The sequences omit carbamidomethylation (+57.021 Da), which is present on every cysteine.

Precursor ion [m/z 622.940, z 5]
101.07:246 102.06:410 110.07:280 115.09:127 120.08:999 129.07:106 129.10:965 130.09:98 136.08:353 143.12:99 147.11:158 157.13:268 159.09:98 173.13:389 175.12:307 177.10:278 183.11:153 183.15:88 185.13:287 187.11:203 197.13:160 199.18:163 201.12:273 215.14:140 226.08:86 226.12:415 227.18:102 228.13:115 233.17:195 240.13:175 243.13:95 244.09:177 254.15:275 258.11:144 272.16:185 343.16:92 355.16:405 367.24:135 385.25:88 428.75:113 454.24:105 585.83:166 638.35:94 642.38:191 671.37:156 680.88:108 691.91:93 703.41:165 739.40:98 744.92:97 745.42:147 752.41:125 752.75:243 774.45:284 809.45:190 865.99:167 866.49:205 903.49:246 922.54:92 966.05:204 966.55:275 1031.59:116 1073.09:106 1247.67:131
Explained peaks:
101.07  Imm-Q
102.06  Imm-E
129.10  y1-H2O
130.09  y1-NH3
147.11  y1
157.13  a2
185.13  b2
254.15  b3-H2O
272.16  b3
343.16  int. VQD
355.16  int. PQE
367.24  b4-H2O
385.25  b4
680.88  y12++
703.41  y6
739.40  b7
744.92  y13++
745.42  y13++ 13C
774.45  y7
809.45  y14++
865.99  y15++
866.49  y15++ 13C
903.49  y8
922.54  y16++
966.05  y17++
966.55  y17++ 13C
1031.59  y9
1073.09  y19++
1247.67  y11
Suggested sequence: IASLPQEVQDVSLLEKITDKEAAERLSK 90%
Modifications: none; From protein: Regulation of nuclear pre-mRNA domain-containing protein 1B (RPRD1B, Q9NQG5); Order not shown by the fragments: I1-A2, P5-E7, V8-Q9, D10-V11, T18-D19, A23-S27

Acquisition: In terms of species, the sample is from Homo sapiens. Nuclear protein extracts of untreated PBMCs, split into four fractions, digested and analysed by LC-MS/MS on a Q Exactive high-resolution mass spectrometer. Conditions of this sample: material: peripheral blood mononuclear cells; treatment: untreated control; extract: nuclear proteins; method: Q Exactive LC-MS/MS. The protease used was trypsin. How were the ions fragmented? By HCD.